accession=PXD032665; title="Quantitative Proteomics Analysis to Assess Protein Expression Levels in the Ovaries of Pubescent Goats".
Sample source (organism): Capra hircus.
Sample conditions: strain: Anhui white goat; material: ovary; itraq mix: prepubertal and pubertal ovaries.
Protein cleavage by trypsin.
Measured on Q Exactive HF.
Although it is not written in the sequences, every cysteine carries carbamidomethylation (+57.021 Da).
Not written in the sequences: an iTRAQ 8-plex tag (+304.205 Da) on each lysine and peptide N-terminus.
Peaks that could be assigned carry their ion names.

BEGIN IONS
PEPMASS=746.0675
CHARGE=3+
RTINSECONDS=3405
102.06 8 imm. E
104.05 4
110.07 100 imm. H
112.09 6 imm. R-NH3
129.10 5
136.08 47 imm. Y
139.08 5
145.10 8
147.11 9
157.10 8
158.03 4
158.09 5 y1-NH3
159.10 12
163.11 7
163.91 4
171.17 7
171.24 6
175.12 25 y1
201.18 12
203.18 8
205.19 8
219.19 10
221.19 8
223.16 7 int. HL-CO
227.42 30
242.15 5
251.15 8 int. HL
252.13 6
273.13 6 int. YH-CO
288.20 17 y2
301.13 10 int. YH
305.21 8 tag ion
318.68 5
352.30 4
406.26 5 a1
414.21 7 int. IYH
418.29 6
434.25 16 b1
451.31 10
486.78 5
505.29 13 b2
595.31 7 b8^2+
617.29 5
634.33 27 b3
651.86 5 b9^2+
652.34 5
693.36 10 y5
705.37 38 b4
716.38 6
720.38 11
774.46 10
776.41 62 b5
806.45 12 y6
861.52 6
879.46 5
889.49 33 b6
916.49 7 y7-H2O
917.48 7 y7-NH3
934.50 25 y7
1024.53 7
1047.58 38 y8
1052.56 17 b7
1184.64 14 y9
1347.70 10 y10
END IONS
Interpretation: EAEAAIYHLQLFEELR - 0.99
Modified residues: only the fixed ones
Elemental formula: C95[13C]7H158N25[15N]O30
Monoisotopic mass: 2235.1842 Da
Matched intensity: 71%
Bonds covered: 13 of 15
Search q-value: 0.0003
From protein: Pyruvate kinase (PKM, A0A452EU77)
Protein positions: 384-399